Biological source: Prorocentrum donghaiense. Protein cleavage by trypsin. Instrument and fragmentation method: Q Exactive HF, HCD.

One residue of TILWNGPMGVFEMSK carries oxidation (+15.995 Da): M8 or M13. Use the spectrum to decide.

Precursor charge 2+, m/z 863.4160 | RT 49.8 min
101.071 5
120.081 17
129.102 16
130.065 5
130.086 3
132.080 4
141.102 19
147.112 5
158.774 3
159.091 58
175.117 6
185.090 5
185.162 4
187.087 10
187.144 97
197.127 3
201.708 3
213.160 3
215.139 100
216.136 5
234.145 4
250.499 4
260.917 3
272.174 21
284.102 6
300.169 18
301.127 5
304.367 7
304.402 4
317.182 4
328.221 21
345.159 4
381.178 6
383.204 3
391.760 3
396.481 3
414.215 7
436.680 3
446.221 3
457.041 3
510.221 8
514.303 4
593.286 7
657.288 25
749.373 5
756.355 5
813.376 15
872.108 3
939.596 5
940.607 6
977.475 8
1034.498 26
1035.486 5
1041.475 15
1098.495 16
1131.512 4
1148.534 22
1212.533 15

Modified at M13: TILWNGPMGVFEM[Oxidation]SK. With the modification on M13 there is a fit to y4 at 510.221, y5 at 657.288 and y7 at 813.376; with it on M8 there is not.

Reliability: secure
Annotation: imm. F = 120.081; y1-H2O = 129.102; y1-NH3 = 130.086; y1 = 147.112; imm. W = 159.091; a2 = 187.144; b2-H2O = 197.127; b2 = 215.139; y2-H2O = 216.136; y2 = 234.145; internal LW-CO = 272.174; internal LW = 300.169; internal WN = 301.127; y3-CH4SO = 317.182; b3 = 328.221; y3 = 381.178; internal LWN = 414.215; y4-CH4SO = 446.221; y4 = 510.221; b4 = 514.303; y5-CH4SO = 593.286; y5 = 657.288; y6 = 756.355; y7 = 813.376; y9-CH4SO = 977.475; y10-CH4SO = 1034.498; y9 = 1041.475; y10 = 1098.495; y11-CH4SO = 1148.534; y11 = 1212.533